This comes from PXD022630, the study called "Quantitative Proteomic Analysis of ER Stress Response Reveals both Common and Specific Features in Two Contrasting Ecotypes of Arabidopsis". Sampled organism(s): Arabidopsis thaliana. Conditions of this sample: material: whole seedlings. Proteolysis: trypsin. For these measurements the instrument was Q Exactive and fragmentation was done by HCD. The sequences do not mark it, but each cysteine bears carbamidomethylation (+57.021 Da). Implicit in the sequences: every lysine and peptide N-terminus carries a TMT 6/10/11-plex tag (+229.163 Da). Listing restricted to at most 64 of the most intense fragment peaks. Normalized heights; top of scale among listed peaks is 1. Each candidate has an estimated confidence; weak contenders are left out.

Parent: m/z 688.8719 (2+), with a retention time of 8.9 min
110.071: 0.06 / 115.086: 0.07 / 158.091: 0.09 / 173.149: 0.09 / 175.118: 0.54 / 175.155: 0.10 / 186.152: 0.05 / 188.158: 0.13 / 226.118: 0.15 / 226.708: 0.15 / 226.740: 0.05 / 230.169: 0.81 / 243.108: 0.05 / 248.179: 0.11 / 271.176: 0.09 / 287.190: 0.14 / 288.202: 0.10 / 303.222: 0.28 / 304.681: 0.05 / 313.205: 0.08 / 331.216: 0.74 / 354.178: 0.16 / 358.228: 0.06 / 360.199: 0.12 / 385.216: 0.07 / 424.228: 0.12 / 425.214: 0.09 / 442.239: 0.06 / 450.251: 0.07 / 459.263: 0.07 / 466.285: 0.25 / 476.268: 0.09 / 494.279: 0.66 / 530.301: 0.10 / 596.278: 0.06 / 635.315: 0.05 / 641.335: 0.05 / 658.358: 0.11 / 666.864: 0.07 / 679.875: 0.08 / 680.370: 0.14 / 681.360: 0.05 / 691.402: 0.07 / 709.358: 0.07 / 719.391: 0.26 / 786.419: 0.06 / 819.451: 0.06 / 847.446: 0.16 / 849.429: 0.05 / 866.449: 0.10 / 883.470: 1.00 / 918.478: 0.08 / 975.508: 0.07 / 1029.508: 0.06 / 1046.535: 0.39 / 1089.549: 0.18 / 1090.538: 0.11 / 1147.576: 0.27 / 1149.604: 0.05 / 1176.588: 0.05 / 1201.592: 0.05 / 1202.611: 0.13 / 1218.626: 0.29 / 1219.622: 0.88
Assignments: 175.118 is y1, 288.202 is y2, 459.263 is y4, 530.301 is y5, 658.358 is y6, 786.419 is y7, 883.470 is y8, 442.239 is y8++, 1046.535 is y9, 331.216 is b1, 494.279 is b2, 719.391 is b4, 847.446 is b5, 918.478 is b6, 975.508 is b7, 1089.549 is b8, 158.091 is y1-NH3, 271.176 is y2-NH3, 385.216 is y3-NH3, 641.335 is y6-NH3, 866.449 is y8-NH3, 1029.508 is y9-NH3, 476.268 is b2-H2O, 303.222 is a1, 466.285 is a2, 691.402 is a4, 819.451 is a5, 679.875 is parent-H2O++, 680.370 is parent-NH3++, 226.118 is int. PQ, 243.108 is int. AGN, 354.178 is int. PQQ, 425.214 is int. PQQA, 596.278 is int. PQQAGN, 230.169 is cleaved tag, 1090.538 is b8 M+1
First choice: TYPQQAGNIR
Match confidence: high
Other possibilities: none
Chemical formula: C57[13C]4H98N17[15N]O18; Monoisotopic mass: 1375.7411 Da; Mass error: -8.6 ppm; Matched intensity: 68%; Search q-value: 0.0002; Protein's organism: Arabidopsis thaliana; Neutral mass: 1375.729 Da; Stretches of unproven order: none